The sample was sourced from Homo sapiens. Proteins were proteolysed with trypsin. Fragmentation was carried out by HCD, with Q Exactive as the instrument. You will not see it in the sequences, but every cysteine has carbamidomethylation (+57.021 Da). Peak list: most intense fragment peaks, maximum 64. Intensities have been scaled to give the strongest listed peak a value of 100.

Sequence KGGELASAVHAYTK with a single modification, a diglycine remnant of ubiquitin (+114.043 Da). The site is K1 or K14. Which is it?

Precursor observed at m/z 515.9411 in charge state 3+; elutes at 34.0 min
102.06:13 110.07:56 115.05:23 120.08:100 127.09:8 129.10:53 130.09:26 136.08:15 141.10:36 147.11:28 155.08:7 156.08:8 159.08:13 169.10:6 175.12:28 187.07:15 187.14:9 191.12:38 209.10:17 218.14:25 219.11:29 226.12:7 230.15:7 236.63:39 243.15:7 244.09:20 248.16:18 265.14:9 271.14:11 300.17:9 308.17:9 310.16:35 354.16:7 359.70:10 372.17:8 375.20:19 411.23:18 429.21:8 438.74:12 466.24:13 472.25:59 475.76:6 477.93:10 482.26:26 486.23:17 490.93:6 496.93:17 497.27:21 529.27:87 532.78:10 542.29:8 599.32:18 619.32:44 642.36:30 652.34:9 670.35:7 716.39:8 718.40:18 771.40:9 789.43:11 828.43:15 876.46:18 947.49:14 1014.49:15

K1 is the site: K(gg)GGELASAVHAYTK. Evidence: y1 at 147.11, y5 2+ at 310.16 and y5 at 619.32. Fits K1. Does not fit K14.

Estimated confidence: almost certain
Interpreted peaks: E immonium at 102.06; H immonium at 110.07; y1-H2O at 129.10; y1-NH3 at 130.09; Y immonium at 136.08; y1 at 147.11; y2-H2O at 230.15; int(GGE) at 244.09; y2 at 248.16; b2 at 300.17; int(AVH) at 308.17; y5 2+ at 310.16; y6 2+ at 359.70; int(HAY) at 372.17; y3 at 411.23; y8 2+ at 438.74; y4 at 482.26; b4 at 486.23; b10 2+ at 532.78; b5 at 599.32; y5 at 619.32; a6 at 642.36; y13 2+ at 652.34; b6 at 670.35; y6 at 718.40; y7 at 789.43; b8 at 828.43; y8 at 876.46; y9 at 947.49